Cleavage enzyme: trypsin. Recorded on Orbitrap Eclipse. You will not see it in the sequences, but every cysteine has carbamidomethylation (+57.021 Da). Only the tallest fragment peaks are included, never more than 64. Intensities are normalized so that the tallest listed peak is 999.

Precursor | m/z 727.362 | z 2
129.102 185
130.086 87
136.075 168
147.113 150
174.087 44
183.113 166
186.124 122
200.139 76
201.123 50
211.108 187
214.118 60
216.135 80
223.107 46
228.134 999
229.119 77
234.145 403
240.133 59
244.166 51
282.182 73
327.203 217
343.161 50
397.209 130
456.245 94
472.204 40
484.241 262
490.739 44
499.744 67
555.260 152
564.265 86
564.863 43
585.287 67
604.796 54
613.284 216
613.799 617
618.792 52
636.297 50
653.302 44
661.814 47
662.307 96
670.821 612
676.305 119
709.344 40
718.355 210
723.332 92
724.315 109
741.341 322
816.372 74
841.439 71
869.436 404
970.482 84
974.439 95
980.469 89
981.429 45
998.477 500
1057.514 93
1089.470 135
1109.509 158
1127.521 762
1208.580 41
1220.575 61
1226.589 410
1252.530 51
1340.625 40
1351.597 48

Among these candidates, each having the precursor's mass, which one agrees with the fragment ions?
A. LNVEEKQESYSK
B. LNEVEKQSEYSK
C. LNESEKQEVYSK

Best fit: A
Matched b and y fragment ions: 23 for A, 18 for B and 10 for C.

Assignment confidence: 0.99
Fragment matches: 228.134 b2 | 1127.521 y9 | 613.799 y10²⁺ | 670.821 y11²⁺ | 998.477 y8 | 1226.589 y10 | 869.436 y7 | 234.145 y2 | 741.341 y6 | 484.241 y4 | 327.203 b3 | 613.284 y5 | 718.355 precursor-H2O²⁺ | 211.108 b2-NH3 | 129.102 y1-H2O | 136.075 imm. Y | 1109.509 y9-H2O | 555.260 y9-H2O²⁺ | 147.113 y1 | 397.209 y3 | 186.124 int NV-CO | 724.315 y6-NH3 | 662.307 y11-NH3²⁺ | 456.245 b4 | 1057.514 b9 | 723.332 y6-H2O | 980.469 y8-H2O | 130.086 y1-NH3 | 564.265 y9²⁺ | 970.482 b8 | 216.135 y2-H2O | 229.119 int VE | 200.139 a2 | 841.439 b7 | 585.287 b5 | 499.744 y8²⁺ | 1220.575 b10 | 214.118 int NV | 604.796 y10-H2O²⁺ | 343.161 int NVE | 201.123 int VE-CO | 661.814 y11-H2O²⁺ | 490.739 y8-H2O²⁺ | 1208.580 y10-H2O | 1340.625 y11 | 472.204 int NVEE